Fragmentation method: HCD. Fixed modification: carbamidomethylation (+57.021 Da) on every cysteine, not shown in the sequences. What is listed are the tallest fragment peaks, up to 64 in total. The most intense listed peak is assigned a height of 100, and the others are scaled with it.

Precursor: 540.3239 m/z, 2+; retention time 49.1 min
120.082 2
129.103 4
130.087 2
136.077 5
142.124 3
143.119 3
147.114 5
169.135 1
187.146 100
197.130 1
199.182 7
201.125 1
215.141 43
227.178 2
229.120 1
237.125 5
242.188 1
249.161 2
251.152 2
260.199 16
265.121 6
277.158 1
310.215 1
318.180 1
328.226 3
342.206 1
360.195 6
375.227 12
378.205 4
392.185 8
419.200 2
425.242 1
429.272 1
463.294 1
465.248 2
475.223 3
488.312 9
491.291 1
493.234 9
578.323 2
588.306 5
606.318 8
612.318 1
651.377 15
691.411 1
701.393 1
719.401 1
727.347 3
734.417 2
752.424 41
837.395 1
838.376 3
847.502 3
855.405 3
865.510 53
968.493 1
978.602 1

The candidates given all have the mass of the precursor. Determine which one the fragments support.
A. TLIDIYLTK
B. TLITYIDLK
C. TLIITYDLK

Final answer: B, TLITYIDLK. Counting the matched b and y ions gives 7 for A, 11 for B and 8 for C.

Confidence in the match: very strong, 99%
What each peak is:
y1-H2O: 129.10
y1-NH3: 130.09
immonium Y: 136.08
y1: 147.11
a2: 187.15
b2-H2O: 197.13
int(LI-CO): 199.18
int(ID-CO): 201.13
b2: 215.14
int(LI): 227.18
int(ID): 229.12
int(TY-CO): 237.13
y2-H2O: 242.19
int(YI-CO): 249.16
y2: 260.20
int(TY): 265.12
int(YI): 277.16
b3-H2O: 310.22
b3: 328.23
int(IDL): 342.21
int(ITY-H2O): 360.20
y3: 375.23
int(ITY): 378.21
int(YID): 392.19
b4: 429.27
y4: 488.31
int(LITY): 491.29
int(TYID): 493.23
y5: 651.38
y6-H2O: 734.42
y6: 752.42
y7-H2O: 847.50
y7: 865.51
y8: 978.60